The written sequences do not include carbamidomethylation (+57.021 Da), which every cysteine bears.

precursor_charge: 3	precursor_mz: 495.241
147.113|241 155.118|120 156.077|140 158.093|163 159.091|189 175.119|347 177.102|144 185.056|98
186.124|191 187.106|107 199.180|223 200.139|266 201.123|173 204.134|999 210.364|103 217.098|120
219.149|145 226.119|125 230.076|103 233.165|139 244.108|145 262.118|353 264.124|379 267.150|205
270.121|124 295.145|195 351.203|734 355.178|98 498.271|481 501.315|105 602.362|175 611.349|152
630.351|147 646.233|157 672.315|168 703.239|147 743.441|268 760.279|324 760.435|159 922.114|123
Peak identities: y_1 = 147.113; y_2 = 204.134; y_3 = 351.203; y_4 = 498.271; y_5 = 611.349; b_3 = 230.076; b_8 = 760.279; y_2-H2O = 186.124; y_2-NH3 = 187.106
Candidate: GGDDDKGDLIFFGK
Reliability: almost certain
Mods: none
Elemental formula: C66H98N16O23
Source protein: DNA-directed RNA polymerase subunit beta (MMYC01_203892, A0A175WB27)
Protein positions: 199-212
Precursor neutral mass: 1482.701 Da

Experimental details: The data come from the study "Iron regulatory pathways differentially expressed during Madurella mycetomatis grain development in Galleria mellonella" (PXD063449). The sample was obtained from Madurella mycetomatis. The sample: strain: MM55; material: mycelia; treatment: iron limitation; time: 7 days; medium: iron-deplete yeast nitrogen base with glucose and glutamine, pH 6.5; extract: SDS lysate, FASP tryptic digest. The protein sample was treated with trypsin for digestion. Instrument: Q Exactive; fragmentation: HCD.